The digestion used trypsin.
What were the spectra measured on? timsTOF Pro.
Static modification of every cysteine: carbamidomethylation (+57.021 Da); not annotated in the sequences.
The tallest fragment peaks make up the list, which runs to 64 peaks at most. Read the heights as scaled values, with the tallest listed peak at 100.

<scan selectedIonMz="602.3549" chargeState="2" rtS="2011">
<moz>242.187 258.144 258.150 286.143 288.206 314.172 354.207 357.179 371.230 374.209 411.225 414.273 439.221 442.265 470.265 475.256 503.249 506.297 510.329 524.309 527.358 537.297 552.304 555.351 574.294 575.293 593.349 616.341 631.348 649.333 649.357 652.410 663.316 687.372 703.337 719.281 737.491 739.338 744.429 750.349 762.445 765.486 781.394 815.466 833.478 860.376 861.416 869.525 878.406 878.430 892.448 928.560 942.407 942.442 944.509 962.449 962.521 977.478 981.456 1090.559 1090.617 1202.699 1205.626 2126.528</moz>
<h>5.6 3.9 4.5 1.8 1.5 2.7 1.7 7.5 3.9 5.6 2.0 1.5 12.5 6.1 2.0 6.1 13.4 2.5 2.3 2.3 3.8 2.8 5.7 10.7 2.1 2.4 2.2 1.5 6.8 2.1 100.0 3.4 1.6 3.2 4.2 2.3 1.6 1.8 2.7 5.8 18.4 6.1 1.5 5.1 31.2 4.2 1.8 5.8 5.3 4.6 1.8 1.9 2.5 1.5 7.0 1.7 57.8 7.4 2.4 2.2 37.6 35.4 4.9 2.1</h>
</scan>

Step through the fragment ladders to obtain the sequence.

The precursor ion (m/z 602.3549, charge 2+) has a neutral mass of 1202.695 Da.

Starting from water plus a proton (19.018), the y series reads from the C-terminus:
y? 439.221: +420.203 = residues not identified by this step
y? 552.304: +113.083 = L/I
y? 649.357: +97.053 = P
y? 762.445: +113.088 = L/I
y? 833.478: +71.033 = A
y? 962.521: +129.043 = E
y? 1090.617: +128.096 = K
Subtract the last y ion from the whole peptide (MH+): 113.09 = L/I

b ions read from the N-terminal end; the starting point is a proton (1.007):
b2 242.187: +241.180 = a gap (could be K + L/I, in either order)
b3 371.230: +129.043 = E
b4 442.265: +71.035 = A
b5 555.351: +113.086 = L/I
b6 652.410: +97.059 = P
b7 765.486: +113.076 = L/I
b8 928.560: +163.074 = Y
From the last b ion to the whole peptide (MH+ - H2O): 257.13 = a gap (could be A + W, or E + K, or R + T, in either order)

Partial sequence: LKEALPLY<257.13>. Leu and Ile weigh the same, so both are written L.

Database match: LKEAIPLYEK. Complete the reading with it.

- EK: calculated 257.138, observed 257.13
Total: 1202.691 Da calculated, 1202.695 Da from the precursor.

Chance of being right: 99%
Interpreted peaks:
439.22 y3
552.30 y4
649.36 y5
762.45 y6
833.48 y7
962.52 y8
1090.62 y9
242.19 b2
371.23 b3
442.27 b4
555.35 b5
652.41 b6
765.49 b7
928.56 b8
258.14 y2-H2O
631.35 y5-H2O
744.43 y6-H2O
815.47 y7-H2O
944.51 y8-H2O
537.30 y9-NH3^2
354.21 b3-NH3
414.27 a4
527.36 a5
737.49 a7
593.35 precursor-H2O^2
314.17 internal EAI
374.21 internal PLY
411.23 internal EAIP
503.25 internal PLYE
Probable co-eluting peptide: LLVQSCDQLK (2+, m/z 602.33): y5 663.32, y6 750.35, y7 878.41, y8 977.48, y9 1090.56